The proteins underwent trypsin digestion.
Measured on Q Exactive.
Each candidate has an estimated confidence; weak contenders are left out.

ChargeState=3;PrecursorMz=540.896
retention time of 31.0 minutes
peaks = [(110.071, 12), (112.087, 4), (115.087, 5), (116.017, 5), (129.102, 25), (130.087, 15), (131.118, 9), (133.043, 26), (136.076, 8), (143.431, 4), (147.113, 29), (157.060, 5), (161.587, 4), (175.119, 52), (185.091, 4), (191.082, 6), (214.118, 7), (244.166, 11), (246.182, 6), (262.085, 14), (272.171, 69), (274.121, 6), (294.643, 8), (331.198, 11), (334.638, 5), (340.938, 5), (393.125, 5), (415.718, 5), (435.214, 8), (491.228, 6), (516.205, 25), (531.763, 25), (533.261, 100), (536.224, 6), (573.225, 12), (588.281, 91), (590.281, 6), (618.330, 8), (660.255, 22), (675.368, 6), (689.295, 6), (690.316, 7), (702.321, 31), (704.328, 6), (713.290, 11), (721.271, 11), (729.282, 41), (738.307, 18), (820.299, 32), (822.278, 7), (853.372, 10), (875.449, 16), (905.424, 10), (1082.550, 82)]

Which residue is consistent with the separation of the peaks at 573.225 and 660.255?
Observed 87.030, residue mass 87.032, matched to serine (S).

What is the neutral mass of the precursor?
1619.666 Da, obtained as 3 × (m/z − 1.00728).

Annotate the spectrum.
  147.113 y1 +K
  244.166 y2 +P
  331.198 y3 +S
  491.228 y4 +C(cam)
  588.281 y5 +P
  294.643 y5(2+)
  702.321 y6 +N
  516.205 b4
  573.225 b5 +G
  660.255 b6 +S
  129.102 y1-H2O
  130.087 y1-NH3
  112.087 immonium R-NH3
  133.043 immonium C(cam)

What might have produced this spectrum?
DREN(deam)GSC(cam)VNPC(cam)SPK [95%]

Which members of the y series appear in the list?
y1, y2, y3, y4, y5 and y6.